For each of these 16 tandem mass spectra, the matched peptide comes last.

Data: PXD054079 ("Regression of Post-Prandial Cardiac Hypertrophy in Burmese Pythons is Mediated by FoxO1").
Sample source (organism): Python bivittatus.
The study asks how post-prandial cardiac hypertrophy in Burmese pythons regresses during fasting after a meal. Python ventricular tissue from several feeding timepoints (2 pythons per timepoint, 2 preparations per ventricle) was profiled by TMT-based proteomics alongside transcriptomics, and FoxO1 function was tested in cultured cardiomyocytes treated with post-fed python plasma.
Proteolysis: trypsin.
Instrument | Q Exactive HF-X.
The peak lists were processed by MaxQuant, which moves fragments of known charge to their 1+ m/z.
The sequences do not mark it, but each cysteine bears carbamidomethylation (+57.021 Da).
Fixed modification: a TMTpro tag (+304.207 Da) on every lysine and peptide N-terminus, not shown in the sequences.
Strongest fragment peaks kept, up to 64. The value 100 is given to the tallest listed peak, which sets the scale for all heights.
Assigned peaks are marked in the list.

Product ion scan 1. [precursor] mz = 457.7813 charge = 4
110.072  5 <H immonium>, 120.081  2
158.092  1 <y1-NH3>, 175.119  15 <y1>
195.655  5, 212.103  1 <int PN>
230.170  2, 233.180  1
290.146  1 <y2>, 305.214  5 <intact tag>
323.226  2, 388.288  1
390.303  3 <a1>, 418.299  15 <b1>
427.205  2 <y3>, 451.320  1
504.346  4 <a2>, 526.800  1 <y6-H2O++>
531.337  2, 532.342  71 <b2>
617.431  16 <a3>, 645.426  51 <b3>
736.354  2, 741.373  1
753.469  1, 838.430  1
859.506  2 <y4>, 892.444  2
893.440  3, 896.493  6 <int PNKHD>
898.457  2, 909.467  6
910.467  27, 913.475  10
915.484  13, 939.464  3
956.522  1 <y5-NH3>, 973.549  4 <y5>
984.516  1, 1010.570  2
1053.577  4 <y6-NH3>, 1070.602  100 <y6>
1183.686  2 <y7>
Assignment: INLIPNKHDR [99%]

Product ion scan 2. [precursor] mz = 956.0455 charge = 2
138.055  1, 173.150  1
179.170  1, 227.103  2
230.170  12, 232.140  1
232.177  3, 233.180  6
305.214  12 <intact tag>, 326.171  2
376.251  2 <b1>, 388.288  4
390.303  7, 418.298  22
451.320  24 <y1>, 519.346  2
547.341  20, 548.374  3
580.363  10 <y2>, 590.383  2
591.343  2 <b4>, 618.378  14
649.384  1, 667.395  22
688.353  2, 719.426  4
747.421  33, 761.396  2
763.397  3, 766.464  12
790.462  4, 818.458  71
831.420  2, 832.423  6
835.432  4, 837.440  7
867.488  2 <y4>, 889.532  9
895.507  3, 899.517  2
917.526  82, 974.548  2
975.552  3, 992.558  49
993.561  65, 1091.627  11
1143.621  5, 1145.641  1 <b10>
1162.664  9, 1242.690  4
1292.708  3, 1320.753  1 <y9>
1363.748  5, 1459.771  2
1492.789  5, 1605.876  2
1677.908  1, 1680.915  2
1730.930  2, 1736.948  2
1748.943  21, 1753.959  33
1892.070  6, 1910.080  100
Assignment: AAGSPAATITWEK [90%]

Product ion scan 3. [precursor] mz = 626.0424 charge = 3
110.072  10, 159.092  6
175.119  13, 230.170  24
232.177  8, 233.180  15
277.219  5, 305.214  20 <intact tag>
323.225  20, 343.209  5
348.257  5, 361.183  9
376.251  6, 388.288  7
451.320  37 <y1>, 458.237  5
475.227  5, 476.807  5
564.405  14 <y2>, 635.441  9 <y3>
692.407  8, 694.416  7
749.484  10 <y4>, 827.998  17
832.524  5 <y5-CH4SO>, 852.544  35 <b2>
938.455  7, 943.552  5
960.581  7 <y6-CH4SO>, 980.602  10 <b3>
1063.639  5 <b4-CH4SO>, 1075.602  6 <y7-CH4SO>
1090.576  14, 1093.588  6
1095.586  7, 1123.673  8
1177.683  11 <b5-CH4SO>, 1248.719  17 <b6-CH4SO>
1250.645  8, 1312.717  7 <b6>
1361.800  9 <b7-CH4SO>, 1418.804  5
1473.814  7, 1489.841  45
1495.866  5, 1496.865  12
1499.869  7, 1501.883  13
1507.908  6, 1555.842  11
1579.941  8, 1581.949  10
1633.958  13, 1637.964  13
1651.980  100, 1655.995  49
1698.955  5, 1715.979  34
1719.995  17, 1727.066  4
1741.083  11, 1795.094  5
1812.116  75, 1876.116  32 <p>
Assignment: KDQM[Oxidation]NALK [90%]

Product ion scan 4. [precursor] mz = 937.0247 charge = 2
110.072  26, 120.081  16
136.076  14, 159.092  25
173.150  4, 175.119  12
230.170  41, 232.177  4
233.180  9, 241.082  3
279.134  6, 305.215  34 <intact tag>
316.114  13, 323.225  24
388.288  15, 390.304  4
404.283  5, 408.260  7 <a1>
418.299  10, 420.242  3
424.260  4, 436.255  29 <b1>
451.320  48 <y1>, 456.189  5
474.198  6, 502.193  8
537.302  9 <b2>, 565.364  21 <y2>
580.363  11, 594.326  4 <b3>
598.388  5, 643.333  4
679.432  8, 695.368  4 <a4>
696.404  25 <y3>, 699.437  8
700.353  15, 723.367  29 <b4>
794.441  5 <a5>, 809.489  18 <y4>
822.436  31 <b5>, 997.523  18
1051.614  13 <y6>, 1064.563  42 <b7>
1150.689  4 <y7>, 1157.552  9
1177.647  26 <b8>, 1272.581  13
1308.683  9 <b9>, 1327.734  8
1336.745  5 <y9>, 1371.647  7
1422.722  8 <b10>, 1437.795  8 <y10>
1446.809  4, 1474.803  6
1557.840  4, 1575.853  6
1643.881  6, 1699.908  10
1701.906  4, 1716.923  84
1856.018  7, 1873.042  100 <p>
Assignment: MTGEVLEIMNK [99%]

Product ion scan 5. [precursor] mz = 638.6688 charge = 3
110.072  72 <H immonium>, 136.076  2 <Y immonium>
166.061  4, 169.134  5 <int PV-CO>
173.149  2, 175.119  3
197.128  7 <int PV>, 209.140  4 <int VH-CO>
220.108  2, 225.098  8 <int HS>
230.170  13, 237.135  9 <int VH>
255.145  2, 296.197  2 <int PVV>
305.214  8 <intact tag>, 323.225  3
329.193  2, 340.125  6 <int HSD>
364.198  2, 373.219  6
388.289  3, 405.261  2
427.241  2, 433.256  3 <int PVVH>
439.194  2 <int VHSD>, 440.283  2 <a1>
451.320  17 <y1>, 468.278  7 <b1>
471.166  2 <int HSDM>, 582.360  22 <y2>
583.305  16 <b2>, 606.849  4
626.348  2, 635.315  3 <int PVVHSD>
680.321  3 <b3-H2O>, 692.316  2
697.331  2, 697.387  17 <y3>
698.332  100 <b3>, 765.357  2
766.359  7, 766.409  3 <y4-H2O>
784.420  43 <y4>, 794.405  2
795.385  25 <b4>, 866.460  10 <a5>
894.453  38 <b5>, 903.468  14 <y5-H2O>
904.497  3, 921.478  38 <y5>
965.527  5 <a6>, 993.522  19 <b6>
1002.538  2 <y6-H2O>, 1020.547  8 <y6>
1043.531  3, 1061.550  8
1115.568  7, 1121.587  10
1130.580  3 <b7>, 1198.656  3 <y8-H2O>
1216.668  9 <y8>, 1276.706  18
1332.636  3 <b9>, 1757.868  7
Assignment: YDDPVVHSDMK [99%]

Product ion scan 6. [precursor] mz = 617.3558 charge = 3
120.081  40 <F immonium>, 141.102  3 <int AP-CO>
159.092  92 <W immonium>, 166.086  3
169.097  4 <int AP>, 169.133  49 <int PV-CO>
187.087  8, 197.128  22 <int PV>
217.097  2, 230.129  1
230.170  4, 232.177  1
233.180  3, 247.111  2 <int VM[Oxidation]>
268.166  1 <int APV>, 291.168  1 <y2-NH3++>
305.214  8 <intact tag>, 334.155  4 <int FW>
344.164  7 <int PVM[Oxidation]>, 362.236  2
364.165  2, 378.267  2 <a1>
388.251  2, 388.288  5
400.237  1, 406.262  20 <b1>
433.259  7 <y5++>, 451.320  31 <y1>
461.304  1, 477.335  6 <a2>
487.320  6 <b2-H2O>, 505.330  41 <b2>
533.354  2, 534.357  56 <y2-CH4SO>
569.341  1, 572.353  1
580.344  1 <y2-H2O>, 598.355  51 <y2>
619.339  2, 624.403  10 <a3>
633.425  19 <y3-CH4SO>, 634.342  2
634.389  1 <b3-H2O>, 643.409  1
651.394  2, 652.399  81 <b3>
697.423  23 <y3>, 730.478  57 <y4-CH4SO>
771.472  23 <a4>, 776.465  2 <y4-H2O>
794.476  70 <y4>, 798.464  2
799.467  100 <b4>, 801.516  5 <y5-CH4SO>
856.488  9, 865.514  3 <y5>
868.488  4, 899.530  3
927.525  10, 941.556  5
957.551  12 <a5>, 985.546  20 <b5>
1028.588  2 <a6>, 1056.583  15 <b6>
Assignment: TVFFWAPVM[Oxidation]K [99%]

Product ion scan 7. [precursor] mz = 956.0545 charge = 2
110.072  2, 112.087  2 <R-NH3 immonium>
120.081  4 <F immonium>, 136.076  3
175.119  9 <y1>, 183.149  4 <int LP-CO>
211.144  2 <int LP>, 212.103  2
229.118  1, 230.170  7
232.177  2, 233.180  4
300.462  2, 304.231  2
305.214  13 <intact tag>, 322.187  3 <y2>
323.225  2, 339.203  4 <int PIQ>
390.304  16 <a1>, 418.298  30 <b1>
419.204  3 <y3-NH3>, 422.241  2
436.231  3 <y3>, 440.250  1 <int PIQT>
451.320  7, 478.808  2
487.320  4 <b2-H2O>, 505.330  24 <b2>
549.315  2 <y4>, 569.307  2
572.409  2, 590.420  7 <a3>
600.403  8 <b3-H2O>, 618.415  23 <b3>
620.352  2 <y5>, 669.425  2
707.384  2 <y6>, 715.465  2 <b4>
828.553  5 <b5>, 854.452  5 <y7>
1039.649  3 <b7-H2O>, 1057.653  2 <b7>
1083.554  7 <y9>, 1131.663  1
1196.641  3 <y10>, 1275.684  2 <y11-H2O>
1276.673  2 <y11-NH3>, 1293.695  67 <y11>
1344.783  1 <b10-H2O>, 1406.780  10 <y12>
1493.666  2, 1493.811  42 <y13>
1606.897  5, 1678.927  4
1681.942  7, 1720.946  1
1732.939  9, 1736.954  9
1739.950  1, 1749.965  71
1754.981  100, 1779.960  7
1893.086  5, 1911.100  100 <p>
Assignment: ISLPIQTFSAINFR [99%]

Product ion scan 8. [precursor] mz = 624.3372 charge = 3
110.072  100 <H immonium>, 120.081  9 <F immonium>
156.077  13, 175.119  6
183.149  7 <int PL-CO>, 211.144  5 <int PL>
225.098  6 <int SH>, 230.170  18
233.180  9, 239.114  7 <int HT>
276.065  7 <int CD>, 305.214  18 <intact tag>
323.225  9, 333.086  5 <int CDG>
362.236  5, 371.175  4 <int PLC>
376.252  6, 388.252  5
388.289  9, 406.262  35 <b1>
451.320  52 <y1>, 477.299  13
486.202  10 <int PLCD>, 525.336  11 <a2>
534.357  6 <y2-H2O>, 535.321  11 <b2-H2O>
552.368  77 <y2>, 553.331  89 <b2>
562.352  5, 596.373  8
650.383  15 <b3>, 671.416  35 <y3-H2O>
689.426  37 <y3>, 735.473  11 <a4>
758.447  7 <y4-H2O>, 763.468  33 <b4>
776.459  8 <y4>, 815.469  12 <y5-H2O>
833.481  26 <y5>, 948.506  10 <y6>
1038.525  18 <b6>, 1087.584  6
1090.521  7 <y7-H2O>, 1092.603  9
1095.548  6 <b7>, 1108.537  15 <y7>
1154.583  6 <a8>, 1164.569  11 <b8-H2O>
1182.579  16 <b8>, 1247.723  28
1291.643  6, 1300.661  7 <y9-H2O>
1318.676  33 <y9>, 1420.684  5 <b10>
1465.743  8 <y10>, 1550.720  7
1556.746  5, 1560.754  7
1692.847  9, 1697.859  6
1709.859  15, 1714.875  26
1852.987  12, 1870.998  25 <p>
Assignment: TFPLCDGSHTK [99%]

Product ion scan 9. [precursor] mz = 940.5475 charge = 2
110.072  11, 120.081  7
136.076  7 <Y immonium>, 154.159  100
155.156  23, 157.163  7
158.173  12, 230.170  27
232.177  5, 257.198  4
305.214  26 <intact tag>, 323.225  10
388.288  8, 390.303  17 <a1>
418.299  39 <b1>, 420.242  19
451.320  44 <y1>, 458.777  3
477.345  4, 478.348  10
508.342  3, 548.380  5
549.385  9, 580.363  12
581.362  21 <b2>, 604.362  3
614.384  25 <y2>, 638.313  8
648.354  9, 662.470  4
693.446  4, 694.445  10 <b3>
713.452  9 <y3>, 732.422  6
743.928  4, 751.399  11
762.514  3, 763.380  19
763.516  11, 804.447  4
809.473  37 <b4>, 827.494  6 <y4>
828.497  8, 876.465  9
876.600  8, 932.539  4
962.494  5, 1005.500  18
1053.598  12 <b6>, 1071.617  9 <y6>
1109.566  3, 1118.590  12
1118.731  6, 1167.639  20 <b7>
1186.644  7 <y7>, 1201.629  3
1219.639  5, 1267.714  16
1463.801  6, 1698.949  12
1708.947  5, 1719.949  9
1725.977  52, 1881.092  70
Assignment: IYLDMLNVYK [99%]

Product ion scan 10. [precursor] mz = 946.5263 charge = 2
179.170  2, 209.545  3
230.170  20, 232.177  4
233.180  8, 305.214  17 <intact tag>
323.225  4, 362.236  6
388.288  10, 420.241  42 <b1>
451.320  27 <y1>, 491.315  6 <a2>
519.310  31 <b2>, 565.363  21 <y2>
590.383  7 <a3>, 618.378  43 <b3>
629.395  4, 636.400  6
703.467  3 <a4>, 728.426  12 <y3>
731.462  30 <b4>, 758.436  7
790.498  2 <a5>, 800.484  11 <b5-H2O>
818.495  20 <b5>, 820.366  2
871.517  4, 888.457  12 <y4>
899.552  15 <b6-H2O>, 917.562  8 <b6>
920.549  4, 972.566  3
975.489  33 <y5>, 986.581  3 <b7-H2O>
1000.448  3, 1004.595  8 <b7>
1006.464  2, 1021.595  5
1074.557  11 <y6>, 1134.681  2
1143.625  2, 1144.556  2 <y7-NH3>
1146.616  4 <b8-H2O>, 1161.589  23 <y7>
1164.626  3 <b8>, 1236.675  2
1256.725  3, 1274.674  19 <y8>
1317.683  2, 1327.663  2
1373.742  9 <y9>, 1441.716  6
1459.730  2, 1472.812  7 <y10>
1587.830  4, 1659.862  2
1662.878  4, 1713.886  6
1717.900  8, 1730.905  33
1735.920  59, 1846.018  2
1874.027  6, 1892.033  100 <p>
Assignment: DVVLSVSCYNK [99%]

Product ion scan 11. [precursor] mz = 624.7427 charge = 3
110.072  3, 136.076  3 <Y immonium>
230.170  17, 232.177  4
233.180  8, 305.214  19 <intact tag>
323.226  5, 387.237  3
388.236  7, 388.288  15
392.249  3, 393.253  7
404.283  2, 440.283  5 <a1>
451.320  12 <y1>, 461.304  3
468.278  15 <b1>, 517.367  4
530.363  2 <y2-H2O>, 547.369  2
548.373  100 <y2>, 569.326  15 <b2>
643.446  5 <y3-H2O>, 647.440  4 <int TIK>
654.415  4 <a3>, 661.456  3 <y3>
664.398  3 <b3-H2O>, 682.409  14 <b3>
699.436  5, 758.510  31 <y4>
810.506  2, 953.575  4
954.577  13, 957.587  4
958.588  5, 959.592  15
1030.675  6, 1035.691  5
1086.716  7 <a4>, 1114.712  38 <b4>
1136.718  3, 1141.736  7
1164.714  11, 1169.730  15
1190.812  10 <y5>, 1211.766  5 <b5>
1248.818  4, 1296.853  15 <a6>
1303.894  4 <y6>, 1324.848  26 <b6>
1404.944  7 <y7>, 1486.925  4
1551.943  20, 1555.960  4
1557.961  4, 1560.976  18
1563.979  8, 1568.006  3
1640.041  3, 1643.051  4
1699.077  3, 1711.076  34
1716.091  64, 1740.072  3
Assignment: YTIKPIPK [99%]

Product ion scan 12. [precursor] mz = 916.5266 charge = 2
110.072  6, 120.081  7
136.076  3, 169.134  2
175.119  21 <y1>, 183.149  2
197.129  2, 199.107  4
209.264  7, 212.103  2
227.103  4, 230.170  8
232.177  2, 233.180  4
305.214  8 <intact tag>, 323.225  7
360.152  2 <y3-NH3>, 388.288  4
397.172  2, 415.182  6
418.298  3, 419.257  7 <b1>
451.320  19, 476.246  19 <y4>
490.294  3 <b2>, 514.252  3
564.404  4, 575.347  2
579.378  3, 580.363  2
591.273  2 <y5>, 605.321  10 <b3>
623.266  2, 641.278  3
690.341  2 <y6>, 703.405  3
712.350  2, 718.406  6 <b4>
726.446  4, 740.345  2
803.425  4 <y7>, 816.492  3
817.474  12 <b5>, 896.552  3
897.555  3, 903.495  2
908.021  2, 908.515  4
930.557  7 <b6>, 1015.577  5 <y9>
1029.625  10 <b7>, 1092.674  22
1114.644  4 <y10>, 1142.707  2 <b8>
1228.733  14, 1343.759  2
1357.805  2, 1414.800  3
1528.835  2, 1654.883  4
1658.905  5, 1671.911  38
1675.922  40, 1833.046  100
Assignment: NADLVLVLVDVSDR [99%]

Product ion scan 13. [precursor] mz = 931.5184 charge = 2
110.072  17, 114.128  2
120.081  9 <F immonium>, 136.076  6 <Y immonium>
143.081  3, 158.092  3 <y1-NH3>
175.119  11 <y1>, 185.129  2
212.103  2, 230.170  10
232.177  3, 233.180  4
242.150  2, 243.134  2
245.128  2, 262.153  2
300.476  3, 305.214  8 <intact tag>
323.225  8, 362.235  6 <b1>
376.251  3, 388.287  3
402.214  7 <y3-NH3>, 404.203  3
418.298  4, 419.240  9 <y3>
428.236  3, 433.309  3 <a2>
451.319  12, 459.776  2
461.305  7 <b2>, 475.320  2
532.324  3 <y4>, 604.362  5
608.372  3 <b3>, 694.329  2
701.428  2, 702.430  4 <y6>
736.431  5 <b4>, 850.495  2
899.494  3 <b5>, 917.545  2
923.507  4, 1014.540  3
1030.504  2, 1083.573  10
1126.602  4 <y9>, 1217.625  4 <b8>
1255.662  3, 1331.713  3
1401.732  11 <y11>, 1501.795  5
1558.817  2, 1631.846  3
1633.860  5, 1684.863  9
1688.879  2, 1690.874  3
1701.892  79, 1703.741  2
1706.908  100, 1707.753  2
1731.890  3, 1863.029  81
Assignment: GVFQYNFGLLPFR [99%]

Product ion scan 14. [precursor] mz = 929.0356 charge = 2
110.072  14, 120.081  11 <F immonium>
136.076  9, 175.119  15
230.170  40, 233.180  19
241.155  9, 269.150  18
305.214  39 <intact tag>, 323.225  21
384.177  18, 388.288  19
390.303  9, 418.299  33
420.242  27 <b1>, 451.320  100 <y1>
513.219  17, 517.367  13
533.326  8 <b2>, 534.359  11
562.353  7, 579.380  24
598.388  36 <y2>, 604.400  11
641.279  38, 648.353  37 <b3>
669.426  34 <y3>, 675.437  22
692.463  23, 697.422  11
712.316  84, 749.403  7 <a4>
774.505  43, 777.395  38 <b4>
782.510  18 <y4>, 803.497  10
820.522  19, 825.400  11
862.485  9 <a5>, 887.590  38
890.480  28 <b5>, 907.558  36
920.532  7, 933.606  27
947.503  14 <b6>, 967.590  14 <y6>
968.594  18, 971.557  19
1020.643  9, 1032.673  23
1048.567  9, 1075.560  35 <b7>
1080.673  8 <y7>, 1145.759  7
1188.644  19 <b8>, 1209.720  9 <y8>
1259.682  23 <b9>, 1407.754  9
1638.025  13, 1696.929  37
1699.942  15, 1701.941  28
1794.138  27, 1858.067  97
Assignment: DLDEIGQLAFK [99%]

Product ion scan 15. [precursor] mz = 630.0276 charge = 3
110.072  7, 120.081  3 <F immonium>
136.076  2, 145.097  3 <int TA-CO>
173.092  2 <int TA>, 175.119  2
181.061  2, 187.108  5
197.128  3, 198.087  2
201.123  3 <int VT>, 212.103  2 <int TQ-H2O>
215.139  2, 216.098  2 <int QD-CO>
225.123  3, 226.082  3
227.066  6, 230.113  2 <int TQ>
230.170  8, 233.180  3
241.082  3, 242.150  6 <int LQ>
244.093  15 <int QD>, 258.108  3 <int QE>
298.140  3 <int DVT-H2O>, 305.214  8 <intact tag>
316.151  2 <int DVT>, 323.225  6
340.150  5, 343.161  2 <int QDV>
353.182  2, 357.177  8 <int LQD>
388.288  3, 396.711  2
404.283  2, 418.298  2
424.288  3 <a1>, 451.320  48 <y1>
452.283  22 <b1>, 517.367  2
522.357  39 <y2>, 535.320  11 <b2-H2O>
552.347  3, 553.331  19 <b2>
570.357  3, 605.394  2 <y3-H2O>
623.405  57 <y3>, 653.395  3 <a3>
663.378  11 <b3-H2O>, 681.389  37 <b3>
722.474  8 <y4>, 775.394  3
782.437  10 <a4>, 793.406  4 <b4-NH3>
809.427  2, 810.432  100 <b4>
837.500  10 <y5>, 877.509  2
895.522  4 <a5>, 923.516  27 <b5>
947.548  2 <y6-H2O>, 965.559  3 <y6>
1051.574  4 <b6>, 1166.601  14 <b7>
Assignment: FTQELQDVTAK [99%]

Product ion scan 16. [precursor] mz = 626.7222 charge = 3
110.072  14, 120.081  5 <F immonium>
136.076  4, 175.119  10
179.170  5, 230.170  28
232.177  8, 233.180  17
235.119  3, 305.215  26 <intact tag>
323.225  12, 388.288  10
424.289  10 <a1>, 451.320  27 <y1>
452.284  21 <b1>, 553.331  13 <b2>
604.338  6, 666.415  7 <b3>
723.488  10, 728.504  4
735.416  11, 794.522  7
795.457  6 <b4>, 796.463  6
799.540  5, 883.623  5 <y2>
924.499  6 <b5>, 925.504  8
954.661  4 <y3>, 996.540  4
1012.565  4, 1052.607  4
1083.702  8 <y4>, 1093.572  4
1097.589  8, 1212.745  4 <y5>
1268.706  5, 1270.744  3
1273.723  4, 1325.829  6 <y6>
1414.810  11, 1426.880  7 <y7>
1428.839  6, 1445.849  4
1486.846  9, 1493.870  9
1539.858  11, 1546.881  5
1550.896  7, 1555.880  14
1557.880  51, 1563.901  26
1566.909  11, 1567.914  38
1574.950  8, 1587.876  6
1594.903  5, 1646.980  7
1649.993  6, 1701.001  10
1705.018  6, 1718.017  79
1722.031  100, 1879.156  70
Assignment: FTLEEAKK [90%]